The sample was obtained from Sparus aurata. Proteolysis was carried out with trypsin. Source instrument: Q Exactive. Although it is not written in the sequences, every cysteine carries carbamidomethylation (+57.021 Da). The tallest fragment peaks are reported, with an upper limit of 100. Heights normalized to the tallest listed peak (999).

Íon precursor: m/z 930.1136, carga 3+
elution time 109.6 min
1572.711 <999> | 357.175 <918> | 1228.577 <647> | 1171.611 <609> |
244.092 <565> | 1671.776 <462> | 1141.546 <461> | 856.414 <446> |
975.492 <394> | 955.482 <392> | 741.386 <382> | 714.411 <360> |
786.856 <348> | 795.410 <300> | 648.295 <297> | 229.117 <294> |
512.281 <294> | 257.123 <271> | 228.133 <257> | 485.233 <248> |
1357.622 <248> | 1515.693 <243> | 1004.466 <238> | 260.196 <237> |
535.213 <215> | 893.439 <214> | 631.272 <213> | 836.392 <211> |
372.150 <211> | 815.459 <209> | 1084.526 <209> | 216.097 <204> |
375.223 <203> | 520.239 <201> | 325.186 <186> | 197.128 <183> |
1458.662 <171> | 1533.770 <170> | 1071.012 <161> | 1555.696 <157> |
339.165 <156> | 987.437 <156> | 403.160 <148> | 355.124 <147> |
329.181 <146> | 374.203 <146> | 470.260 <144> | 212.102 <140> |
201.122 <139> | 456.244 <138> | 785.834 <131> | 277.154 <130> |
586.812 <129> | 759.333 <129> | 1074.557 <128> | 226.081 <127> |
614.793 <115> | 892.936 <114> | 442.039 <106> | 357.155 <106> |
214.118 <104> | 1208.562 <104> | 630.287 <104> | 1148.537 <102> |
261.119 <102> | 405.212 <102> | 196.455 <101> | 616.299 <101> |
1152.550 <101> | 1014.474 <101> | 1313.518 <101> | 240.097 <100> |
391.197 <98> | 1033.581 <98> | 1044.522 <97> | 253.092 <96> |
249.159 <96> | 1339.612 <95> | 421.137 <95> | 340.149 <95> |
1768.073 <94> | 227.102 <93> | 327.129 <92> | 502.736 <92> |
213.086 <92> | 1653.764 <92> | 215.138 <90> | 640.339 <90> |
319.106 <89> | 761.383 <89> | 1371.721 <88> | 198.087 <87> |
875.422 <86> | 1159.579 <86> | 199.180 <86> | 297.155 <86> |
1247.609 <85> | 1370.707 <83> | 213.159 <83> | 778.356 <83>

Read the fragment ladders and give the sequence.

A precursor at m/z 930.1136 with charge 3+ means a neutral mass of 2787.319 Da.

The y-ion series, read from the C-terminus, with a start of 19.018 (water plus a proton):
y2 260.196: +241.178 = a gap consistent with K + L/I
y3 375.223: +115.027 = D
y4 512.281: +137.058 = H
y5 640.339: +128.058 = Q
y6 741.386: +101.047 = T
y7 856.414: +115.028 = D
y8 955.482: +99.068 = V
y9 1084.526: +129.044 = E
y10 1141.546: +57.020 = G
y11 1228.577: +87.031 = S
y12 1357.622: +129.045 = E
y13 1458.662: +101.040 = T
y14 1515.693: +57.031 = G
y15 1572.711: +57.018 = G
y16 1671.776: +99.065 = V
Step from the final y ion to the whole peptide (MH+): 1116.55 = a gap, left open

b series (read from the N-terminus; start 1.007, a proton):
b2 229.117: +228.110 = a gap consistent with D + L/I, or E + V, or M + P
b3 357.175: +128.058 = Q
b4 485.233: +128.058 = Q
b5 648.295: +163.062 = Y
b6 761.383: +113.088 = L/I
b7 875.422: +114.039 = N
b8 1004.466: +129.044 = E

b 1004.466 plus y 1671.776 differs from the neutral mass plus two protons by 113.09 = L/I

Sequence with mass gaps: <228.110>QQYLNELVGGTESGEVDTQHD<241.178>. L is written for L/I.

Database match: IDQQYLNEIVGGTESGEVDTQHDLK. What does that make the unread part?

ID weighs 228.111, for the gap of 228.110.
LK weighs 241.179, for the gap of 241.178.
Peptide mass: 2787.320 Da (calculated).

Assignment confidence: 99%
Peaks accounted for: 198.087 (internal GGT-H2O), 201.122 (a2), 213.159 (internal IV), 214.118 (internal VGG), 216.097 (internal GGT), 228.133 (internal LN), 229.117 (b2), 244.092 (internal DQ), 249.159 (internal YL-CO), 253.092 (internal HD), 257.123 (internal QQ), 260.196 (y2), 277.154 (internal YL), 329.181 (a3), 339.165 (b3-H2O), 340.149 (b3-NH3), 357.175 (b3), 372.150 (internal DQQ), 375.223 (y3), 391.197 (internal YLN), 405.212 (internal QYL), 456.244 (internal NEIV), 470.260 (internal LNEI), 485.233 (b4), 512.281 (y4), 520.239 (internal YLNE), 535.213 (internal DQQY), 614.793 (y11^2), 630.287 (b5-H2O), 631.272 (b5-NH3), 640.339 (y5), 648.295 (b5), 741.386 (y6), 761.383 (b6), 786.856 (y15^2), 836.392 (y16^2), 856.414 (y7), 875.422 (b7), 892.936 (y17^2), 893.439 (y17^2 isotope), 955.482 (y8), 987.437 (b8-NH3), 1004.466 (b8), 1014.474 (y19^2), 1071.012 (y20^2), 1084.526 (y9), 1141.546 (y10), 1152.550 (y21^2), 1228.577 (y11), 1339.612 (y12-H2O), 1357.622 (y12), 1458.662 (y13), 1515.693 (y14), 1555.696 (y15-NH3), 1572.711 (y15), 1653.764 (y16-H2O), 1671.776 (y16)